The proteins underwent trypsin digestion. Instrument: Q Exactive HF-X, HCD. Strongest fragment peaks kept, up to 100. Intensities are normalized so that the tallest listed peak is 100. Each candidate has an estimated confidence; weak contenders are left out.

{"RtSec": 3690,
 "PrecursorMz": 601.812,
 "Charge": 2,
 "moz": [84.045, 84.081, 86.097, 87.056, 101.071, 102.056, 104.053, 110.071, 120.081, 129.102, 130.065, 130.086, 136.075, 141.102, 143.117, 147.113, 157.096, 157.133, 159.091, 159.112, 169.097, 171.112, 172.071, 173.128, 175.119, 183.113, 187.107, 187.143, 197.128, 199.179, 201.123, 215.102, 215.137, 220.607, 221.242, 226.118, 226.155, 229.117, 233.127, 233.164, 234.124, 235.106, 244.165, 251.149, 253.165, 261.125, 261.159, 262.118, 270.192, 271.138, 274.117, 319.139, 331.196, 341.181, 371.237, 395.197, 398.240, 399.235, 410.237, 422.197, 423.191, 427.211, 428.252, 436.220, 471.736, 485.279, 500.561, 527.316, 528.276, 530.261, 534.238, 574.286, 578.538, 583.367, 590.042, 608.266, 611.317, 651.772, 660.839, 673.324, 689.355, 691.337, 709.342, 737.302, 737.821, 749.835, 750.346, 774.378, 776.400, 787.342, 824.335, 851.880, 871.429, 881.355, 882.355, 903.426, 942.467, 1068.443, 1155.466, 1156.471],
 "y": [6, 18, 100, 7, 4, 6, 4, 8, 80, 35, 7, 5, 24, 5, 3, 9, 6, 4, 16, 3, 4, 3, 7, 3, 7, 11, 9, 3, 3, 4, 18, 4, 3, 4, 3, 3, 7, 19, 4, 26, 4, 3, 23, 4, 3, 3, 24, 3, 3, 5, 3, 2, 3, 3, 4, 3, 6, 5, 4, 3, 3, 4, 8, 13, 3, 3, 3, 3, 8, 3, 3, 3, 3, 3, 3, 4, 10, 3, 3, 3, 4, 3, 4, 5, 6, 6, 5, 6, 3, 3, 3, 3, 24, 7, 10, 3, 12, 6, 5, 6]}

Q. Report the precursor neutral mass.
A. The value is 1201.609 Da, the product of (m/z − 1.00728) and 2.

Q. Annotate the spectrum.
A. 175.119 y1 | 611.317 y5 | 774.378 y6 | 871.429 y7 | 436.220 y7(2+) | 942.467 y8 | 471.736 y8(2+) | 528.276 y9(2+) | 261.159 b2 | 427.211 y7-H2O(2+) | 776.400 b7-H2O | 233.164 a2 | 141.102 internal-AP-CO | 169.097 internal-AP | 233.127 internal-PY-CO | 235.106 internal-FS | 261.125 internal-PY | 86.097 immonium L/I | 120.081 immonium F | 136.075 immonium Y

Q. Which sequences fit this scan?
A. FLAPYTTFSR
Confidence in the match: 0.99

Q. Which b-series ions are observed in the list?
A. b2.